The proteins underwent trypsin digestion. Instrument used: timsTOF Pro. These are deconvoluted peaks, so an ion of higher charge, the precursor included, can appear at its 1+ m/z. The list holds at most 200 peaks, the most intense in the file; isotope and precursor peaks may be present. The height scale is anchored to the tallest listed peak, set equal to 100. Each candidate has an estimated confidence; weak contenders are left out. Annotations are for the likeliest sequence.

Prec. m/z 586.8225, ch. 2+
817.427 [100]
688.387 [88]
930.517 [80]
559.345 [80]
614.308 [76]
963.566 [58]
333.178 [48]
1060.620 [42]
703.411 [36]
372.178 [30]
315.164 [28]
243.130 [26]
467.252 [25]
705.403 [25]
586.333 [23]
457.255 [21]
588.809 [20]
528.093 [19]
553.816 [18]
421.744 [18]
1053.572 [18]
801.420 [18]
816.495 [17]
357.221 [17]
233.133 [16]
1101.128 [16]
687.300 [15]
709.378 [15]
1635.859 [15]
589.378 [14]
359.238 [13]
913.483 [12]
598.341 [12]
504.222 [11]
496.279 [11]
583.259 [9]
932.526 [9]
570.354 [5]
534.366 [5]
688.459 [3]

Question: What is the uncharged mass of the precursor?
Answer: The calculation (m/z − 1.00728) × 2 returns 1171.630 Da.

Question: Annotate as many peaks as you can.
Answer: 333.178 is y3, 559.345 is y5, 688.387 is y6, 817.427 is y7, 930.517 is y8, 243.130 is b2, 614.308 is b5, 315.164 is y3-H2O, 913.483 is y8-NH3, 457.255 is y8-NH3^2+, 467.252 is b4-H2O, 709.378 is b6-H2O, 372.178 is internal-LEE

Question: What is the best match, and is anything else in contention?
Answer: ELLEELLEGK
Confidence: confident
Lower-ranked matches: none

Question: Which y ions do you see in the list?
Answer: y3, y5, y6, y7 and y8.

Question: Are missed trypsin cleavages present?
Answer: None present.

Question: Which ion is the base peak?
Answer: For m/z 817.427, the assignment is y7: the last 7 residues (EELLEGK), charge 1+.

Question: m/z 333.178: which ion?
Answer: The signal at m/z 333.178 is annotated y3: the last 3 residues (EGK), charge 1+.